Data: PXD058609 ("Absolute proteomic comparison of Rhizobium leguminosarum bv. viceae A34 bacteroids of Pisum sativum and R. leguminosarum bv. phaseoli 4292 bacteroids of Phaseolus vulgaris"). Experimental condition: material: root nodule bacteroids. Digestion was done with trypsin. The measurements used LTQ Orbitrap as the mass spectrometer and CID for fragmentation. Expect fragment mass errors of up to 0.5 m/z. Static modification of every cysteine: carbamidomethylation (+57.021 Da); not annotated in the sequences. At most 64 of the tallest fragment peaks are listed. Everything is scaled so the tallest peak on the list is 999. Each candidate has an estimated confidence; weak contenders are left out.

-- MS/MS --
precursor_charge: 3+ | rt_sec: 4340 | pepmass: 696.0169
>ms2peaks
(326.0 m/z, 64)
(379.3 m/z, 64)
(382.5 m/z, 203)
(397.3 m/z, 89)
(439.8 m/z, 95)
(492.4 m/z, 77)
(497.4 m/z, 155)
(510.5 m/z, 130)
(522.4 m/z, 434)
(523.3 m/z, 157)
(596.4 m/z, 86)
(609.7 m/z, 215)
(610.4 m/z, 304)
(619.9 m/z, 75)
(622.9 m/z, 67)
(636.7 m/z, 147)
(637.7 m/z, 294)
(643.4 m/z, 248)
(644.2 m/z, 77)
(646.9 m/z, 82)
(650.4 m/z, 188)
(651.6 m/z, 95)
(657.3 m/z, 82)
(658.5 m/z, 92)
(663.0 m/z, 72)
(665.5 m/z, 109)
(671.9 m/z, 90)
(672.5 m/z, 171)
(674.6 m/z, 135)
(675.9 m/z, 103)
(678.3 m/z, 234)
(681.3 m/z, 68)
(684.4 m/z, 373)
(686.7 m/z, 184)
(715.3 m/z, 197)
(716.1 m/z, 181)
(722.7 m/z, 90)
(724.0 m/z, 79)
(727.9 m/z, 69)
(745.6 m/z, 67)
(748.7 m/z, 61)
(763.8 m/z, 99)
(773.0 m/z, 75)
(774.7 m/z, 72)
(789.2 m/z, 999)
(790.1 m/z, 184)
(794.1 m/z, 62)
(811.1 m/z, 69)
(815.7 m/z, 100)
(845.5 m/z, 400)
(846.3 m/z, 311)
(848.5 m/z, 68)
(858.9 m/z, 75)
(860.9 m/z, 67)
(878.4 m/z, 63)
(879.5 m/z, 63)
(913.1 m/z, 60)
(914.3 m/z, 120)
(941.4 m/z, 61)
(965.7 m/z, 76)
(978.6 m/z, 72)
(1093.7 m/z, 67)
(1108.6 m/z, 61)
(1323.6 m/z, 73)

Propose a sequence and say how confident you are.
ASTHIFSAYDDDLKFLSR (confidence 99%)

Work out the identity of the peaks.
y4 at 522.4, y5 at 650.4, y5++ at 326.0, y6 at 763.8, y6++ at 382.5, y7 at 878.4, y7++ at 439.8, y8++ at 497.4, y9 at 1108.6, y10++ at 636.7, y11++ at 671.9, y12++ at 715.3, y13++ at 789.2, y14++ at 845.5, y15++ at 914.3, y16+++ at 643.4, b4 at 397.3, b5 at 510.5, b6 at 657.3, b9 at 978.6, b10 at 1093.7, b12 at 1323.6, b16++ at 913.1, y6-H2O at 745.6, b4-H2O at 379.3, b5-H2O at 492.4, y4 13C at 523.3, y5 13C at 651.6